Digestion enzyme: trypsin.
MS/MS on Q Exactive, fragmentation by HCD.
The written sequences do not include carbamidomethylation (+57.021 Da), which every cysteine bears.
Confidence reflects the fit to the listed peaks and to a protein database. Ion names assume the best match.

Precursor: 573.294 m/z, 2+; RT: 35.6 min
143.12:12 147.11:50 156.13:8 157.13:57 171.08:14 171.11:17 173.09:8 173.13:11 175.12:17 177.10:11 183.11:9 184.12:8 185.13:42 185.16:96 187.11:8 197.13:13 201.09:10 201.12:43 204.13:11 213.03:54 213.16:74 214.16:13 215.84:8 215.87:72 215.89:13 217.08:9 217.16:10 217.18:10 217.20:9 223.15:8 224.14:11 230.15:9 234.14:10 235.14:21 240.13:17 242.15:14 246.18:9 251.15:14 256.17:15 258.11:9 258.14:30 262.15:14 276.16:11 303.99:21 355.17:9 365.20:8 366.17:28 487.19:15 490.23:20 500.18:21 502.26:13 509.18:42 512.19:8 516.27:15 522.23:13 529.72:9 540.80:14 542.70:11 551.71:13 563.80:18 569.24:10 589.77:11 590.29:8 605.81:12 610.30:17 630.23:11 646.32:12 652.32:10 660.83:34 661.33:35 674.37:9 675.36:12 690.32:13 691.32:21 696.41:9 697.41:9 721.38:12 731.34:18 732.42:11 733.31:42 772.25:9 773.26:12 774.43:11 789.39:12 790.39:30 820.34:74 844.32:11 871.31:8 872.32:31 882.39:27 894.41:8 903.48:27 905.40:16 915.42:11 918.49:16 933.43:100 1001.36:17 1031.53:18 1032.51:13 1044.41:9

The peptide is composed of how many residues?
Number of residues: 11.

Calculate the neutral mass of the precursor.
Neutral mass = 2 × (m/z − 1.00728) = 1144.573 Da.

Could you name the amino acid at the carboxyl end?
Arginine, i.e. R.

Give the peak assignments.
{"y1": 175.12, "y4": 490.23, "y7": 733.31, "y8": 820.34, "y9": 933.43, "y10": 1032.51, "b2": 213.16, "y9-H2O": 915.42, "a2": 185.16, "int LSG-H2O": 240.13, "int LSG": 258.14}

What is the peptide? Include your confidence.
LVLSGADGEER
Chance of being right: 0.99

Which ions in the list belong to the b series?
b2.

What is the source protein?
Thiamine-triphosphatase (THTPA, Q8MKF1), residues 130 to 140.